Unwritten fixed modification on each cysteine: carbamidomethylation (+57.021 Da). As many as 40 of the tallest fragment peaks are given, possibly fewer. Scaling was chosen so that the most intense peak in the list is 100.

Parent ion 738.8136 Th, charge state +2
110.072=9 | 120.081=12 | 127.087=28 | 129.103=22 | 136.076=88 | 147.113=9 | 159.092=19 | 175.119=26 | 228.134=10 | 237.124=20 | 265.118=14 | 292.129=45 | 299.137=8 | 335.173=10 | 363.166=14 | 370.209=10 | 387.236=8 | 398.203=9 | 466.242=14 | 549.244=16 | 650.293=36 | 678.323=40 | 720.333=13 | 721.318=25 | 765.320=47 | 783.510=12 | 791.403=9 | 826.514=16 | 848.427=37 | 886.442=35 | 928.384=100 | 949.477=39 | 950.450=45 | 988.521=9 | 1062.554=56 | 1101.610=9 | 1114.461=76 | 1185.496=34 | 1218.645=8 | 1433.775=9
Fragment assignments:
175.119 y1 +R
650.293 y5
765.320 y6 +D
1114.461 y8 +WY
1185.496 y9 +A
292.129 b3 +AGY
363.166 b4 +A
549.244 b5 +W
928.384 b8 +YDT
335.173 a4
136.076 immonium Y
159.092 immonium W
Match: AGYAWYDTVCDR (0.99)
Modified residues: only the fixed ones; Theoretical neutral mass: 1475.6140 Da; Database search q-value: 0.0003; Observed mass: 1475.613 Da; Order not shown by the fragments: A1-Y3, V9-D11

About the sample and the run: Taxonomy: Enterobacter cloacae. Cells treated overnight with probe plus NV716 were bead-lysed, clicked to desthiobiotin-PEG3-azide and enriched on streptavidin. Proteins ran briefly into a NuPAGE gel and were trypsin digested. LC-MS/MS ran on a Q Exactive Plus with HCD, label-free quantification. Protease for the digest: trypsin. Instrument for these spectra: Q Exactive Plus. Multiply charged fragments may be listed at their singly charged m/z, since the data were charge-deconvoluted.